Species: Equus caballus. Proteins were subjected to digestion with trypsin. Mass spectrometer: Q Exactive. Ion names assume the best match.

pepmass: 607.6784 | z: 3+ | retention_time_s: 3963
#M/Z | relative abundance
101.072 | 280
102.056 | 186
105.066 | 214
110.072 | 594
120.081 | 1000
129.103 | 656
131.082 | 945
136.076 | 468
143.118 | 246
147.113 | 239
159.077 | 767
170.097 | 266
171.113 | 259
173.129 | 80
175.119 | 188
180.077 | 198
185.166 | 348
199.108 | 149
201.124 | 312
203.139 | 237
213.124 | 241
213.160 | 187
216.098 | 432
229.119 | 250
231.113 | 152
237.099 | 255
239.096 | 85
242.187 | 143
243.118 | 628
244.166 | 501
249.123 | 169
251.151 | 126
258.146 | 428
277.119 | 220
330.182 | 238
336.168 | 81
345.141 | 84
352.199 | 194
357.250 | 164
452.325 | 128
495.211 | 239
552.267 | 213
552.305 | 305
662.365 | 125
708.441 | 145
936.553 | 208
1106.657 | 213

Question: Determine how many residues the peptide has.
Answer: Residues: 17.

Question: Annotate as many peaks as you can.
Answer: 131.082 -> a2, 159.077 -> b2, 129.103 -> y1-H2O, 110.072 -> H immonium, 244.166 -> y2, 258.146 -> b3, 101.072 -> Q immonium, 147.113 -> y1, 1106.657 -> y10, 936.553 -> y8, 352.199 -> LTH internal, 102.056 -> E immonium, 357.250 -> y3, 708.441 -> y6, 345.141 -> SQE internal

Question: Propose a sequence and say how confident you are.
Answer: SAVLSQEGIDILTHLPK
Estimated confidence: 0.99

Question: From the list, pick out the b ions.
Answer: b2 and b3.

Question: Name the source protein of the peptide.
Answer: Complement C5 (C5, A0A9L0RMF3), residues 989 to 1005.

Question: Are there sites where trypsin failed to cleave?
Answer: None.